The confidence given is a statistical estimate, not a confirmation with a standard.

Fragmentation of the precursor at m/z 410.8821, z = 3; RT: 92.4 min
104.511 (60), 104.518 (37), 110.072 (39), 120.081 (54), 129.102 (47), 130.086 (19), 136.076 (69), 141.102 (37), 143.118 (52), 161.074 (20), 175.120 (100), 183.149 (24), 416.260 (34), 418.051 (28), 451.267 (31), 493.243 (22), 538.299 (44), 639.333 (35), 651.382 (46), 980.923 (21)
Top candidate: KGYSGVGMYLR (confidence 0.90)
Modified residues: none | Elemental formula: C55H87N15O15S | Mass error: +1.5 ppm | Explained intensity: 31% | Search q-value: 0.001 | From protein: Exodeoxyribonuclease III (xth_2, A0ABR4RL69) | Protein positions: 64-74 | Species: Bordetella bronchiseptica
Annotation: 136.08 [Imm-Y]; 175.12 [y(1)]; 451.27 [y(3)]; 493.24 [b(5)]; 639.33 [y(5)]

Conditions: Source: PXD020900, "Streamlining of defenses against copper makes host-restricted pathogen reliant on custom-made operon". Sample source (organism): Bordetella bronchiseptica. The sample: material: cells; medium: Stainer-Scholte medium. Proteins were subjected to digestion with trypsin. The measurements were made on Q Exactive.